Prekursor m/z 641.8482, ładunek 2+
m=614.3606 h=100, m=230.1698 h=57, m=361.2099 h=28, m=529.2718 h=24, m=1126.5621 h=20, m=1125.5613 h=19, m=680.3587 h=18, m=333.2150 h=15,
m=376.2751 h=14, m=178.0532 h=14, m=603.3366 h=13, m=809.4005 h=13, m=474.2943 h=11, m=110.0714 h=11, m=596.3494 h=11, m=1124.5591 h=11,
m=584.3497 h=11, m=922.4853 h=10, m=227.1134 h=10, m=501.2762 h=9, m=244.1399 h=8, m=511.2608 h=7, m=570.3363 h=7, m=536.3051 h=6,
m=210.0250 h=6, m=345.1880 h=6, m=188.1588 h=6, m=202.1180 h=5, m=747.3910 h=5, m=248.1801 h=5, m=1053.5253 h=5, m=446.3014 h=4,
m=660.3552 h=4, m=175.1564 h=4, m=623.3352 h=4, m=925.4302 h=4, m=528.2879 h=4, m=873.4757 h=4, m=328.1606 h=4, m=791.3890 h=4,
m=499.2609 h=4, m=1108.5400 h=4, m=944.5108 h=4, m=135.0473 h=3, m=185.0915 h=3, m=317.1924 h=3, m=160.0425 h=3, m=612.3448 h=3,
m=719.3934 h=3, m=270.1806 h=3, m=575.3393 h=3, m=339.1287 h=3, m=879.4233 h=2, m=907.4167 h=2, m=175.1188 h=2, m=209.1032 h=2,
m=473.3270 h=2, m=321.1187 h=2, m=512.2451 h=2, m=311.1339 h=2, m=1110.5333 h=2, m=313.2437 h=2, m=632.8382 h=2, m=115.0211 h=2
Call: (+229.16)-MIEGSC(+57.02)K(+229.16)
ID confidence: 0.99
Molecular formula: C48[13C]8H97N11[15N]2O16S2 | Theoretical neutral mass: 1281.6827 Da | Precursor error: -0.6 ppm | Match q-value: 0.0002 | Observed mass: 1281.682 Da | Residues the ladder does not order: none
Annotation:
y1: 376.28
y2: 536.31
y3: 623.34
y4: 680.36
y5: 809.40
y6: 922.49
b1: 361.21
b2: 474.29
b3: 603.34
b4: 660.36
b5: 747.39
b6: 907.42
y5-18: 791.39
a1: 333.22
a2: 446.30
a3: 575.34
a5: 719.39
a6: 879.42
prec-18(2+): 632.84
whole tag: 230.17

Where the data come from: Digestion protease: trypsin.